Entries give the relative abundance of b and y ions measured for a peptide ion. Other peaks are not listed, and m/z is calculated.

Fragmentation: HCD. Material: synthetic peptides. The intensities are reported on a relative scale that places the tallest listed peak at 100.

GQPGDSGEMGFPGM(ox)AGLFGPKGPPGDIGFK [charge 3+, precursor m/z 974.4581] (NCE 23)
147.113	4	y1
186.087	55	b2
283.140	4	b3
340.162	4	b4
455.188	4	b5
464.287	30	y4
542.221	9	b6
556.809	5	y11(2+)
599.242	3	b7
728.285	11	b8
779.425	4	y16(2+)
830.441	5	y8
859.325	14	b9
881.453	7	y18(2+)
887.462	7	y9
916.346	5	b10
929.980	100	y19(2+)
1003.514	11	y20(2+)
1032.025	46	y21(2+)
1063.415	15	b11
1097.545	38	y22(2+)
1162.066	9	y23(2+)
1169.631	5	y12
1190.577	20	y24(2+)
1234.093	21	y25(2+)
1291.606	8	y26(2+)
1320.117	4	y27(2+)
1368.643	51	y28(2+)

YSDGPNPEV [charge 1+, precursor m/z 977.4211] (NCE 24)
344.182	44	y3
555.277	26	y5
612.299	15	y6
634.247	100	b6
727.326	24	y7
814.358	11	y8
860.342	48	b8

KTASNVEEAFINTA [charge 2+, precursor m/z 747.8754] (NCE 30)
191.103	50	y2
230.150	3	b2
301.187	4	b3
305.146	27	y3
365.690	3	b7(2+)
388.219	4	b4
418.230	6	y4
430.211	15	b8(2+)
465.730	25	b9(2+)
502.262	6	b5
539.264	11	b10(2+)
565.298	3	y5
595.806	3	b11(2+)
601.330	21	b6
636.335	1	y6
652.828	2	b12(2+)
703.352	16	b13(2+)
730.373	18	b7
859.416	25	b8
894.420	1	y8
930.453	68	b9
1077.521	100	b10
1190.605	51	b11
1304.648	9	b12

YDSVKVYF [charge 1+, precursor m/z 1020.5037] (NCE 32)
279.098	42	b2
329.150	14	y2
366.130	79	b3
465.198	26	b4
556.313	23	y4
593.293	18	b5
655.381	3	y5
692.361	100	b6
855.425	27	b7

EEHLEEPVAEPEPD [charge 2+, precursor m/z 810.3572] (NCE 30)
134.045	2	y1
231.098	100	y2
396.151	4	b3
432.690	1	b7(2+)
457.193	15	y4
509.235	7	b4
582.264	1	b10(2+)
586.235	2	y5
638.278	7	b5
767.321	26	b6
864.373	1	b7
963.442	7	b8
1034.479	9	b9
1163.521	22	b10
1389.617	11	b12

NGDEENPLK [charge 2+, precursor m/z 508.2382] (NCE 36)
147.113	47	y1
172.072	25	b2
260.197	16	y2
287.099	7	b3
357.250	100	y3
416.141	1	b4
471.293	34	y4
545.184	3	b5
600.335	31	y5
729.378	41	y6
844.405	21	y7
901.426	31	y8

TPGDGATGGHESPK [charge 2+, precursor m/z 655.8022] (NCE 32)
199.108	13	b2
244.166	23	y2
256.129	8	b3
331.198	16	y3
371.156	17	b4
499.215	9	b6
556.752	13	y12(2+)
605.278	100	y13(2+)
711.342	9	y7
812.390	23	y8
883.427	9	y9
940.448	25	y10
1067.439	13	b12
1112.497	22	y12

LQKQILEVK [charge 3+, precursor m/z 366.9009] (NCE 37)
147.113	100	y1
242.150	38	b2
244.658	1	y4(2+)
246.181	89	y2
249.655	1	b4(2+)
370.245	12	b3
375.224	16	y3
429.276	1	y7(2+)
488.308	27	y4
498.303	25	b4
601.392	8	y5
611.388	3	b5
729.451	4	y6
857.545	1	y7

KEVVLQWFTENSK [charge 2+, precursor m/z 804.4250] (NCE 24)
147.113	39	y1
234.145	22	y2
348.188	30	y3
357.213	43	b3
456.282	74	b4
477.230	27	y4
569.366	65	b5
578.278	54	y5
697.424	66	b6
725.346	35	y6
911.426	89	y7
1030.572	56	b8
1039.484	80	y8
1152.568	100	y9
1251.637	59	y10
1479.748	33	y12

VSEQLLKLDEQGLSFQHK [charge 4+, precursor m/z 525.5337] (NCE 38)
147.113	20	y1
187.104	19	y4(3+)
187.108	19	b2
284.172	74	y2
323.669	14	y5(2+)
380.211	4	y6(2+)
412.230	16	y3
444.209	5	b4
559.299	27	y4
642.346	12	b11(2+)
646.331	100	y5
651.328	10	y11(2+)
715.375	11	y12(2+)
759.415	16	y6
771.917	10	y13(2+)
816.436	51	y7
1073.537	5	y9
1188.564	11	y10
1301.648	17	y11

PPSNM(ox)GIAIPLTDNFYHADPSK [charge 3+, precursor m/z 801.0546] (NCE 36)
147.113	23	y1
234.145	27	y2
282.145	4	b3
331.198	74	y3
396.188	13	b4
446.225	9	y4
517.262	12	y5
543.223	3	b5
600.245	24	b6
654.321	28	y6
713.329	40	b7
784.366	100	b8
817.384	21	y7
897.450	76	b9
1078.495	13	y9
1193.522	9	y10
1294.570	19	y11
1504.707	10	y13

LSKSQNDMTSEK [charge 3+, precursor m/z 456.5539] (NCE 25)
147.113	3	y1
201.123	4	b2
232.621	1	y4(2+)
272.658	1	b5(2+)
276.155	2	y2
298.141	1	y5(2+)
329.680	1	b6(2+)
363.187	5	y3
387.193	9	b7(2+)
412.676	1	y7(2+)
452.713	1	b8(2+)
464.235	19	y4
503.237	1	b9(2+)
520.222	1	y9(2+)
544.309	2	b5
584.269	20	y10(2+)
595.276	13	y5
611.274	1	b11(2+)
627.785	100	y11(2+)
658.352	1	b6
710.303	7	y6
773.379	5	b7
824.345	3	y7
952.404	1	y8
1039.436	8	y9

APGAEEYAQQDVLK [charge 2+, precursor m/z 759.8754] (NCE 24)
147.113	14	y1
169.097	10	b2
226.119	12	b3
260.197	18	y2
297.156	19	b4
359.265	10	y3
426.198	17	b5
474.292	7	y4
555.241	14	b6
602.351	9	y5
611.801	1	y10(2+)
647.320	1	y11(2+)
675.830	3	y12(2+)
718.304	15	b7
724.357	100	y13(2+)
730.409	16	y6
789.341	10	b8
801.446	26	y7
917.400	6	b9
964.510	26	y8
1045.458	4	b10
1093.552	21	y9
1160.485	9	b11
1222.595	21	y10
1259.554	8	b12
1293.632	4	y11
1350.654	17	y12
1372.638	5	b13
1447.706	1	y13

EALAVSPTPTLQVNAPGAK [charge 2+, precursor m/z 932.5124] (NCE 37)
147.113	4	y1
201.087	92	b2
218.150	6	y2
275.171	7	y3
314.171	92	b3
372.224	100	y4
385.208	41	b4
443.261	24	y5
484.277	5	b5
548.311	11	y11(2+)
557.304	35	y6
571.309	1	b6
598.835	2	y12(2+)
656.373	28	y7
690.878	1	y14(2+)
784.431	19	y8
897.515	12	y9
998.563	5	y10
1095.616	31	y11
1196.663	4	y12
1293.716	20	y13
1380.748	13	y14
1479.817	3	y15